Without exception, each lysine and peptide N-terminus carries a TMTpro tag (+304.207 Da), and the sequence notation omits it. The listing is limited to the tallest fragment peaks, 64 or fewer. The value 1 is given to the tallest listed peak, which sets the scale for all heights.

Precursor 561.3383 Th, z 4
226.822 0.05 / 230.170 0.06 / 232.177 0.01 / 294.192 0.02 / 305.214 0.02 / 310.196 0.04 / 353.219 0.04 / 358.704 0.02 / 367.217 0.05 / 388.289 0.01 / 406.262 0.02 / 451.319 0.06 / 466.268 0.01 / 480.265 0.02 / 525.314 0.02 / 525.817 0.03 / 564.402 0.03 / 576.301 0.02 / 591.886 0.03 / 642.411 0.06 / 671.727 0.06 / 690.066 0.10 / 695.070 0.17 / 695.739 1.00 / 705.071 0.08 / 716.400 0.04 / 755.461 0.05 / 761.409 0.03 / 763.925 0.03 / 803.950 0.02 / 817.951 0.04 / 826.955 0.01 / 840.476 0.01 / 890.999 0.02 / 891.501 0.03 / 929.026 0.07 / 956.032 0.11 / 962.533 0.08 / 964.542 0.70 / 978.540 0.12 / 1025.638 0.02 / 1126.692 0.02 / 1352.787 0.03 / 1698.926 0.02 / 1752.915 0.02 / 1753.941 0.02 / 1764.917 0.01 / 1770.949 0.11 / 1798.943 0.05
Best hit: TGRNPQ(deam)TGKEIK
Reliability: fairly high, 85%
Lower-ranked matches: none
PTMs: deamidation on Q6
Error: -1.0 ppm
Matched intensity: 12%
Backbone bonds with an ion: 7 of 11
Precursor neutral mass: 2241.324 Da
Order not fixed by the main ion series: G2-R3, P5-Q6, G8-E10
Fragment ions: 451.319 (y(1)+), 564.402 (y(2)+), 591.886 (y(5)++), 642.411 (y(6)++), 755.461 (y(8)++), 406.262 (b(1)+), 310.196 (b(3)++), 367.217 (b(4)++), 480.265 (b(6)++), 716.400 (b(4)-NH3+), 358.704 (b(4)-NH3++), 305.214 (whole tag)

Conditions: The peptides result from digestion with trypsin. The spectra were recorded on Orbitrap Fusion Lumos.